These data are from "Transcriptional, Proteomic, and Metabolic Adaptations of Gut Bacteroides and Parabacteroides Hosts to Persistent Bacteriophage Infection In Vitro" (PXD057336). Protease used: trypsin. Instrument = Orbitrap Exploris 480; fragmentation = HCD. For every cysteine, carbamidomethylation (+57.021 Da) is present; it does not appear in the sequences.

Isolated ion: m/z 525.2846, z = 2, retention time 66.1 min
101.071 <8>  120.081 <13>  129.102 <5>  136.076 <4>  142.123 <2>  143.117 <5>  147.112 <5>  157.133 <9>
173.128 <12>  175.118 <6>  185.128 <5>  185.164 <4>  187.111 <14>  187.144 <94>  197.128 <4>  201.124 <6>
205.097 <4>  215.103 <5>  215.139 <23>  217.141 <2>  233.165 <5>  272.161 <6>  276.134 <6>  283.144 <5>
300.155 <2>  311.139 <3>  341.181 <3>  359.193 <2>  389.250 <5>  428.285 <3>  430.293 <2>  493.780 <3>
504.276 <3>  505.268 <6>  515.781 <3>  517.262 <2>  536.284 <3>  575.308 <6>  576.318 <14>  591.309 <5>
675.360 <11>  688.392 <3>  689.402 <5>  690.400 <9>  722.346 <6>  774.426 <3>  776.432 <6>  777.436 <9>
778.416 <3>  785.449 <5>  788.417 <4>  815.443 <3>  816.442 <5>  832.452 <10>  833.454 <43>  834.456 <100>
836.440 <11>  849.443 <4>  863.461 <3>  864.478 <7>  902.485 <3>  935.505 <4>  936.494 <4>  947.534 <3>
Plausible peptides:
1) LTLMSESLR	90%
Molecular formula: C44H80N12O15S
Calculated mass: 1048.5587 Da
Precursor error: -3.8 ppm
Bond coverage: 5 of 8
Fragment assignments: y(1) at 175.118 | y(4) at 504.276 | y(5) at 591.309 | y(6) at 722.346 | b(2) at 215.139 | b(2)-H2O at 197.128 | a(2) at 187.144
Probable second peptide in the scan: TLGSIADLTR, 2+, precursor 523.80. Ions: b(3) at 272.161 | b(4) at 359.193 | y(3) at 389.250 | y(6) at 688.392 | y(8) at 832.452